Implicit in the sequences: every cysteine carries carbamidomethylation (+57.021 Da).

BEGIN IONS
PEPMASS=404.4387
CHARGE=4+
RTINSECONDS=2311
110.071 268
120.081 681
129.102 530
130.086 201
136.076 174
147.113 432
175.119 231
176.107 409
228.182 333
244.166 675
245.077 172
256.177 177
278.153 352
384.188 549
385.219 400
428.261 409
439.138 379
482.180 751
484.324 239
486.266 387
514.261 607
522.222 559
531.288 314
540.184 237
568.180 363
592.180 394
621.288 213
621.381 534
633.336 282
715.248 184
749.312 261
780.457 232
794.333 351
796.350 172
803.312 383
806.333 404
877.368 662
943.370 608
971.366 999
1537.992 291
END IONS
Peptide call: AGGGYHHGGTVVDEMK
Estimated probability: 90%
Lower-ranked matches: nothing close
Chemical formula: C68H103N21O23S
Calculated monoisotopic mass: 1613.7256 Da
Error: +0.0 ppm
Share of listed intensity explained: 24%
Cleavages seen: 5 of 15
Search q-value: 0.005
Precursor neutral mass: 1613.726 Da
Interpreted peaks: 147.11 (y1), 278.15 (y2), 522.22 (y4), 621.29 (y5), 794.33 (b9), 129.10 (y1-H2O), 130.09 (y1-NH3), 877.37 (b10-H2O), 110.07 (imm(H)), 136.08 (imm(Y))

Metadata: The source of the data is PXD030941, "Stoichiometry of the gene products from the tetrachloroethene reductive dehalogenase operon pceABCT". The protein sample was treated with trypsin for digestion. Tandem mass spectra were obtained on Orbitrap Exploris 480.